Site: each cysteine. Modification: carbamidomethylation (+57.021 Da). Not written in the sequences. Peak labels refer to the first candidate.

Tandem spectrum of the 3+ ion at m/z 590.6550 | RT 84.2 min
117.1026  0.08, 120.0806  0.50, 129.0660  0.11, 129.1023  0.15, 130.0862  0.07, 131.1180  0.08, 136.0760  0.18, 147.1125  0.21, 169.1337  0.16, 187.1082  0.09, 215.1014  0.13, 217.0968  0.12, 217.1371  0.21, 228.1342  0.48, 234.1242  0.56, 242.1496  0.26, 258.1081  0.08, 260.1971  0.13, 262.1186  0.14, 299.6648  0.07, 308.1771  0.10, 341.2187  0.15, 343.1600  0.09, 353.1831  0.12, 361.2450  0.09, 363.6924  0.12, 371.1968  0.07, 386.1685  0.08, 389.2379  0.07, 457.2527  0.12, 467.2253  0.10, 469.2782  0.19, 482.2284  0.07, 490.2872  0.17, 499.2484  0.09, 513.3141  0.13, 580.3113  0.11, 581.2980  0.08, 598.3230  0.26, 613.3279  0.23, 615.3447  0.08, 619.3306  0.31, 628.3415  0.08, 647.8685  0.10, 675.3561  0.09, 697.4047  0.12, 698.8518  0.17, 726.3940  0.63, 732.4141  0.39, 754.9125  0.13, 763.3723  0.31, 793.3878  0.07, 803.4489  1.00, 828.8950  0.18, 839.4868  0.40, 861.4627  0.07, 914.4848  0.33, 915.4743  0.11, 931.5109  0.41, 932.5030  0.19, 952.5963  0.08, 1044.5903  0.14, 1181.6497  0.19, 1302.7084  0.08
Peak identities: y1 +K (147.11), y2 +L (260.20), y3 +T (361.25), y4 +E (490.29), y5 +E (619.33), y6 +L (732.41), y7 +A (803.45), y8 +Q (931.51), y9 +L (1044.59), b2 +VQ (228.13), b3 +L (341.22), b4 +Q (469.28), b5 +E (598.32), y1-H2O (129.10), y1-NH3 (130.09), y8-NH3 (914.48), y8-H2O++ (457.25), b5-H2O (580.31), b5-NH3 (581.30), int QEQ (386.17), int QLQE (499.25)
Likeliest peptide: VQLQEQLQALEETLK (prob. 0.90)
Elemental formula: C77H132N20O27 | Theoretical neutral mass: 1768.9571 Da | Precursor error: -7.8 ppm | Intensity explained: 41% | Bond coverage: 13 of 14 | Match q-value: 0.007 | Taxon: Rattus norvegicus

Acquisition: The sample was taken from Rattus norvegicus. The study profiles the proteins in two decellularized rat-derived scaffolds to judge their capacity to induce vascular regeneration as vascular grafts. It compares a decellularized polycaprolactone fiber skeleton reinforced biotube with decellularized thoracic artery using label-free proteomics. Sample conditions: material: decellularized polycaprolactone fiber reinforced biotube. The peptides result from digestion with trypsin. MS2 spectra: HCD, acquired on Orbitrap Fusion.